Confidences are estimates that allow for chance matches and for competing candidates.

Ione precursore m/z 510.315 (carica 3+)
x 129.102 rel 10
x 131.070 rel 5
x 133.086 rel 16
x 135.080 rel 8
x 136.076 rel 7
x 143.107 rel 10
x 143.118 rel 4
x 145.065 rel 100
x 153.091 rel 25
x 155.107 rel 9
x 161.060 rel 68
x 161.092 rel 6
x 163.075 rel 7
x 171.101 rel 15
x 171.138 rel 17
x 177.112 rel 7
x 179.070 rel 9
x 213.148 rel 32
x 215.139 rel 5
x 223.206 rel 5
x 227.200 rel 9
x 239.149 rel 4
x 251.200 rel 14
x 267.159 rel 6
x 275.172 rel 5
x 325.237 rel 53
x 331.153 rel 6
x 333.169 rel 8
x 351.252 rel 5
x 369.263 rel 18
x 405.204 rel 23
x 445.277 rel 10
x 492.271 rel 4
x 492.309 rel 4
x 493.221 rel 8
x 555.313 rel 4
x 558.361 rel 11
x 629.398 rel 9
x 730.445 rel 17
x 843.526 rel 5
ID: STGLLTLLTALGIQK (0.90)
Mods: none; Chemical formula: C69H125N17O21; Monoisotopic mass: 1527.9236 Da; Bond coverage: 6 of 14; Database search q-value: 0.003; From protein: Multiple inositol polyphosphate phosphatase 1 (Mipp1, Q9VV72); Peptide ends: one end was not made by the enzyme
Labelled peaks:
730.445  y7
558.361  y5
129.102  y1-H2O
445.277  y4
629.398  y6
161.092  a2
843.526  y8
275.172  y2
555.313  b6-H2O

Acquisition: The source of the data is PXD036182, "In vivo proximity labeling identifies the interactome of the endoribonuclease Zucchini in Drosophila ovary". The material is from Drosophila melanogaster. Sample details: material: ovary; genotype: transgenic Zucchini-TurboID; treatment: bait: Zucchini-TurboID; extract: streptavidin-enriched biotinylated peptides. Enzyme used for proteolysis: trypsin. Fragmentation by HCD; spectra measured on Orbitrap Eclipse.